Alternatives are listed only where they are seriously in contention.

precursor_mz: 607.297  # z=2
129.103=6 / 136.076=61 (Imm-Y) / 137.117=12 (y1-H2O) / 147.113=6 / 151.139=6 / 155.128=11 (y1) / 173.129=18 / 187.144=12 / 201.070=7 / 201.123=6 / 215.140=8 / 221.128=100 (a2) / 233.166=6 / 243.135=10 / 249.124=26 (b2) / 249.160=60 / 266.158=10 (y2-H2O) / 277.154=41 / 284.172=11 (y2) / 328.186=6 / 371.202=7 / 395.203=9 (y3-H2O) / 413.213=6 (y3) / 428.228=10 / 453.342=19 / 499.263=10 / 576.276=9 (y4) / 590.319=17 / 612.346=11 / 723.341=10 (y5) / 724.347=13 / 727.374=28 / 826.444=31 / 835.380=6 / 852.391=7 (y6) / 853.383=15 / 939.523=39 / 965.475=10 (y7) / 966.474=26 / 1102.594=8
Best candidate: TFLEFYEEK(+8) (confidence 0.99)
PTMs: a heavy SILAC label on K9
Bond coverage: 7 of 8
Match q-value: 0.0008
Protein's organism: Homo sapiens
Stretches of unproven order: T1-F2

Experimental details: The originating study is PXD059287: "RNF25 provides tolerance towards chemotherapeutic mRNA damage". Sample origin: Homo sapiens. Enzyme: trypsin. The measurements used Q Exactive Plus as the mass spectrometer and HCD for fragmentation.